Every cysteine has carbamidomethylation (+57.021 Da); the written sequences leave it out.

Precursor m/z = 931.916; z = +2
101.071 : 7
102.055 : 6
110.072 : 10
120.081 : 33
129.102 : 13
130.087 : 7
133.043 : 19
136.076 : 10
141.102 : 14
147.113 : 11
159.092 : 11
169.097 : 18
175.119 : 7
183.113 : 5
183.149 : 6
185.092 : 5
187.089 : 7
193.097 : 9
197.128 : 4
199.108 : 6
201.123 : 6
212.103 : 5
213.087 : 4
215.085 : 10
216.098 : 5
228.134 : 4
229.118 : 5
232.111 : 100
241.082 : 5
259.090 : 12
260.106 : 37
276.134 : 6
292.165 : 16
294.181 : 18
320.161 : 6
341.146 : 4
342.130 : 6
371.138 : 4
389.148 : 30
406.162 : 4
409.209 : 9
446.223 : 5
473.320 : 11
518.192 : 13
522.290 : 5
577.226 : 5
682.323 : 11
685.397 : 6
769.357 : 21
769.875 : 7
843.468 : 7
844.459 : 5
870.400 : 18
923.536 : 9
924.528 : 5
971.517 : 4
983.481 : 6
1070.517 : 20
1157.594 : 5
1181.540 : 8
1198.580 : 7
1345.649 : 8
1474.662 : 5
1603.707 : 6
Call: CVEEFQSLTSCLDFK
Posterior probability: 0.99
Close rivals: n/a
Share of listed intensity explained: 65%
Bond coverage: 13 of 14
Species: Mus musculus
Residues whose order the peaks leave open: C1-V2
Fragment matches:
101.071	immonium Q
102.055	immonium E
120.081	immonium F
129.102	y1-H2O
130.087	y1-NH3
133.043	a1
147.113	y1
183.113	int. SL-H2O
201.123	int. SL
216.098	int. QS
229.118	int. VE
232.111	a2
241.082	int. EE-H2O
259.090	int. EE
260.106	b2
276.134	int. FQ
294.181	y2
371.138	b3-H2O
389.148	b3
406.162	int. EEF
409.209	y3
518.192	b4
522.290	y4
682.323	y5
769.357	y6
870.400	y7
983.481	y8
1070.517	y9
1181.540	y10-NH3
1198.580	y10
1345.649	y11

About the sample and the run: Organisms in this study: Homo sapiens and Mus musculus. Sample details: strain: Pan02 (pancreatic cancer cell line); material: exosomes from cell culture supernatant; extract: sequential ultracentrifugation, tryptic digest. Proteolysis: trypsin. Fragmentation: HCD.